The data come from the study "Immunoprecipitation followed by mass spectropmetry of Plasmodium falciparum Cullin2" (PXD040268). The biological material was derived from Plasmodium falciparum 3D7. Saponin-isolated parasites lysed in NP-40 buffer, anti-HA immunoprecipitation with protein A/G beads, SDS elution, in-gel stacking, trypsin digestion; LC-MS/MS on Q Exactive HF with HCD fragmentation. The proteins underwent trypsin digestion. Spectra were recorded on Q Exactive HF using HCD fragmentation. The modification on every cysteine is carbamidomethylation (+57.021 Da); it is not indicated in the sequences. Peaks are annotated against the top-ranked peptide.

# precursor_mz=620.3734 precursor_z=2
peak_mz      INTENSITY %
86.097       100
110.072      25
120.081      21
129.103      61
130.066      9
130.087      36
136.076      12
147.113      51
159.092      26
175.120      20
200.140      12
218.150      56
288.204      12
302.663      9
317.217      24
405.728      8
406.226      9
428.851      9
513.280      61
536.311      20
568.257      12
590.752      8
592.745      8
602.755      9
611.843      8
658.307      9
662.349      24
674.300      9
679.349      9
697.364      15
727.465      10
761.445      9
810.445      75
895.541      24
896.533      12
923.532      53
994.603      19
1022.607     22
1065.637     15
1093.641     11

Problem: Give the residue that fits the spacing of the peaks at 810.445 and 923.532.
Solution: They sit 113.087 apart, and that matches leucine or isoleucine (L/I) (residue mass 113.084).

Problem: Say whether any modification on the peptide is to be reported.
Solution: Nope.

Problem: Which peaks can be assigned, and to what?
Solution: y1+ = 147.113, y2+ = 218.150, y3+ = 317.217, b4+ = 513.280, b6+ = 697.364, b7+ = 810.445, b7++ = 405.728, b8+ = 923.532, b9+ = 1022.607, b10+ = 1093.641, y1-H2O+ = 129.103, y1-NH3+ = 130.087, y2-H2O+ = 200.140, b6-H2O+ = 679.349, a8+ = 895.541, a9+ = 994.603, a10+ = 1065.637, immonium L/I = 86.097

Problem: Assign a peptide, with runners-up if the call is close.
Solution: LRQDPSLIVAK (almost certain, 99%)

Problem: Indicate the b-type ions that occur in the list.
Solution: b4, b6, b7, b8, b9 and b10.

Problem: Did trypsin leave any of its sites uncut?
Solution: 1 left uncut: after R2.

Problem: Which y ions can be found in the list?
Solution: y1, y2 and y3.